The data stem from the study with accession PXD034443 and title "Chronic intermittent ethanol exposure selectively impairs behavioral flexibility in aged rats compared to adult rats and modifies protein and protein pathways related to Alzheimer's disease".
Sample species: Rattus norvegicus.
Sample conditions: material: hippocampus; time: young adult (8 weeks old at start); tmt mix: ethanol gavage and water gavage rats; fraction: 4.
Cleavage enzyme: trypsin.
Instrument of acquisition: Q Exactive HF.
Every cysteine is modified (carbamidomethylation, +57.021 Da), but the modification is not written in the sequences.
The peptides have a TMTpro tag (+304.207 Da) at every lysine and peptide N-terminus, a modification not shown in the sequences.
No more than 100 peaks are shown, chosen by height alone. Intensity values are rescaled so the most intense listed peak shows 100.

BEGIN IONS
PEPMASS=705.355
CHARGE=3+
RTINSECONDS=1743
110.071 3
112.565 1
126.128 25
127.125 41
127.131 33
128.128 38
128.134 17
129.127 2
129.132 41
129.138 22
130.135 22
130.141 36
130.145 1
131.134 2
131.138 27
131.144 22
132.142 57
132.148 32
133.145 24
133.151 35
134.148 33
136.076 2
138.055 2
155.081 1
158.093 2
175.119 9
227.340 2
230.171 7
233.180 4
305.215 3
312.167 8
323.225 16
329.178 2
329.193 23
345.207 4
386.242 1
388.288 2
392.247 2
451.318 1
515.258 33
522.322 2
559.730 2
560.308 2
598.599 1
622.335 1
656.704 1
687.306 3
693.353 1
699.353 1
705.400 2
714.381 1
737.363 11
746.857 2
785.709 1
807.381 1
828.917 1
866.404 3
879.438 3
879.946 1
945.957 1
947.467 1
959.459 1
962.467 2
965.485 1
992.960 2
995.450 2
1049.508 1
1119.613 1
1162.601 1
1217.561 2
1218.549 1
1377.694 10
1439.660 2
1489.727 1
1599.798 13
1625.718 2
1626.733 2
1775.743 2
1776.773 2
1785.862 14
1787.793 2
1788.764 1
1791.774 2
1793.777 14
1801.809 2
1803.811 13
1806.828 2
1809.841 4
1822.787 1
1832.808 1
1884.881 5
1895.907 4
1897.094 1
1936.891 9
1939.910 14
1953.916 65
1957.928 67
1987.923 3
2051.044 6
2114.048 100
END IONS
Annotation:
175.119 y1
329.193 y3
515.258 y5
687.306 y7
1119.613 y8
560.308 y8++
1377.694 y10
746.857 y11++
392.247 b1
622.335 b3
737.363 b4
866.404 b5
995.450 b6
714.381 b7++
1599.798 b9
828.917 b10++
1785.862 b11
158.093 y1-NH3
312.167 y3-NH3
699.353 prec-H2O+++
2114.048 prec
305.215 whole tag
126.128 reporter
127.125 reporter
127.131 reporter
128.128 reporter
128.134 reporter
129.127 reporter
129.132 reporter
129.138 reporter
130.135 reporter
130.141 reporter
130.145 reporter
131.134 reporter
131.138 reporter
131.144 reporter
132.142 reporter
132.148 reporter
133.145 reporter
133.151 reporter
134.148 reporter
Proposed peptides:
  STEDEEKGDGEPGR, probability 99%
Monoisotopic mass: 2113.0421 Da; Cleavages seen: 10 of 13; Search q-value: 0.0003; Neutral mass: 2113.043 Da; Order not fixed by the main ion series: T2-E3, G8-D9, P12-G13